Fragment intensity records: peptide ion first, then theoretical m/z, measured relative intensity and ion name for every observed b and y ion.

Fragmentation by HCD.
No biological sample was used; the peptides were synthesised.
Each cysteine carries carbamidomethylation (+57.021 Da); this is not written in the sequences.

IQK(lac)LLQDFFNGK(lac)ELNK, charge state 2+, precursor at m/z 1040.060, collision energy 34
147.113 7 y1
242.150 31 b2
261.156 16 y2
374.240 14 y3
442.266 100 b3
503.282 15 y4
555.350 21 b4
668.434 5 b5
703.398 7 y5
760.420 19 y6
874.463 17 y7
1021.531 15 y8
1168.600 17 y9
1283.627 22 y10
1411.685 14 y11
1524.769 20 y12
1637.853 8 y13
1837.969 3 y14

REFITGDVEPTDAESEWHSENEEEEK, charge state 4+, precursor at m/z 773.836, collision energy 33
147.113 11 y1
276.155 7 y2
405.198 3 y3
410.203 2 b7²⁺
433.219 3 b3
534.241 4 y4
546.303 21 b4
565.733 3 y9²⁺
647.351 4 b5
658.773 6 y10²⁺
663.283 3 y5
682.612 23 y17³⁺
704.373 3 b6
766.810 7 y12²⁺
777.326 6 y6
819.400 100 b7
831.332 4 y13²⁺
866.850 15 y14²⁺
906.369 3 y7
918.468 31 b8
924.364 15 y15²⁺
974.888 13 y16²⁺
993.401 17 y8
1023.414 41 y17²⁺
1047.510 45 b9
1130.460 13 y9
1316.539 8 y10
1445.582 4 y11
1532.614 5 y12

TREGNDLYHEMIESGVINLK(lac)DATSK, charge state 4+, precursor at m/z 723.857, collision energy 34
147.113 99 y1
234.145 14 y2
335.193 21 y3
406.230 23 y4
521.257 38 y5
543.752 16 b9²⁺
608.273 100 b10²⁺
673.290 29 b6
673.793 59 b11²⁺
721.373 50 y6
724.685 32 b19³⁺
730.335 25 b12²⁺
786.374 21 b7
794.857 32 b13²⁺
834.457 23 y7
866.883 59 b15²⁺
916.418 30 b16²⁺
948.500 73 y8